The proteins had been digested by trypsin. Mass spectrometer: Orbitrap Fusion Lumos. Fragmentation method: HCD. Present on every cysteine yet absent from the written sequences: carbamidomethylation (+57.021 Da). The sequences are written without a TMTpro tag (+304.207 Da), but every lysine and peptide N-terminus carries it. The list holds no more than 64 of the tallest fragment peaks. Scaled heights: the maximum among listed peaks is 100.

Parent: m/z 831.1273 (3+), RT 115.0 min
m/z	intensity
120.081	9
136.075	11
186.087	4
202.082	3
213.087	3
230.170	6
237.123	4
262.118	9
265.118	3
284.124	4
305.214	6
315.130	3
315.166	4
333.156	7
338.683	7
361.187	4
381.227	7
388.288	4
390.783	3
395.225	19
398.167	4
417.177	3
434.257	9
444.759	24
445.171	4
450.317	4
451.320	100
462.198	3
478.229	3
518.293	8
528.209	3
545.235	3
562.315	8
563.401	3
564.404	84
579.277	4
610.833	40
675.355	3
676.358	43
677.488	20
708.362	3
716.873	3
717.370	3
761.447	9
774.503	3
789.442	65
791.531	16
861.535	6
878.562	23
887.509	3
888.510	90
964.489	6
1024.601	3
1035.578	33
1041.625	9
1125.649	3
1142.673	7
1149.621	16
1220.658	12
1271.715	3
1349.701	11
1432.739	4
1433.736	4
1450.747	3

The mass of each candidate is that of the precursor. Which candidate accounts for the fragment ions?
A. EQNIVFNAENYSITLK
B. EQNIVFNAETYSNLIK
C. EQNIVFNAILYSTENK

Choose B, EQNIVFNAETYSNLIK. Ion types: b and y; matched: 13 for A, 18 for B and 10 for C.

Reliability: very high, 99%
Assigned peaks:
ion	m/z
y1	451.320
y2	564.404
y3	677.488
y4	791.531
y5	878.562
y6	1041.625
y7	1142.673
y8	1271.715
b1	434.257
b2	562.315
b3	676.358
b4	789.442
b5	888.510
b6	1035.578
b7	1149.621
b8	1220.658
b9	1349.701
b10	1450.747
y4-NH3	774.503
y5-NH3	861.535
y6-NH3	1024.601
y7-NH3	1125.649
b10-H2O	1432.739
a4	761.447
internal NA	186.087
internal SN	202.082
internal TY-CO	237.123
internal FN	262.118
internal TY	265.118
internal NAE	315.130
internal SNL	315.166
internal FNA	333.156
internal VFN	361.187
internal FNAE	462.198
internal YSNL	478.229
imm. F	120.081
imm. Y	136.075
cleaved tag	305.214
b10-H2O 13C	1433.736